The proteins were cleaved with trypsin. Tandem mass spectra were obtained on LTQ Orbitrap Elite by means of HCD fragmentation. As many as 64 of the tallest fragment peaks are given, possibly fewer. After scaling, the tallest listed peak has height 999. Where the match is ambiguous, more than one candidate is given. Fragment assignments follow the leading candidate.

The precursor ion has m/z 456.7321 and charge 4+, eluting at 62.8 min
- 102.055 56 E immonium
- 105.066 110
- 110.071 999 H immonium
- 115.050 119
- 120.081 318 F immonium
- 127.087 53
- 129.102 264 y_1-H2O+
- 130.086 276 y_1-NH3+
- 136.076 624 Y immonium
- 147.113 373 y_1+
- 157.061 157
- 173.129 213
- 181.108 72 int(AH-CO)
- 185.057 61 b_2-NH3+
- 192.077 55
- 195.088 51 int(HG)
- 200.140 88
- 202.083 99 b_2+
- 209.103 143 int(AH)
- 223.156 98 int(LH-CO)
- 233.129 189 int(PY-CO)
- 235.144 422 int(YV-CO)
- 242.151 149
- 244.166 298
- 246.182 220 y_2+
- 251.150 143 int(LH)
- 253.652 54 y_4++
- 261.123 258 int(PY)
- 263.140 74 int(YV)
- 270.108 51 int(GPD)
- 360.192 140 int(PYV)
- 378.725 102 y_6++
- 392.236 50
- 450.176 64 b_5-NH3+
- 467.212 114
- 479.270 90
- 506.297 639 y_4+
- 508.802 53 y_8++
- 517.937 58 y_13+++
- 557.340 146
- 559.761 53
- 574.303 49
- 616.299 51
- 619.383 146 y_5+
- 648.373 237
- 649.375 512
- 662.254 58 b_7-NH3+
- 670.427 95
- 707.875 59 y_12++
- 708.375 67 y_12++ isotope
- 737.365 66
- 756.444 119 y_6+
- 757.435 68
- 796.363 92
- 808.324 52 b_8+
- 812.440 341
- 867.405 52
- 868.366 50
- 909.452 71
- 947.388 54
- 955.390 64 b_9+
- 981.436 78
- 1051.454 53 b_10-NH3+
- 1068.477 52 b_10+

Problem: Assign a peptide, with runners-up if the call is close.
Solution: SNAHGPDEFLHIPYVK
Match confidence: high
Alternatives: none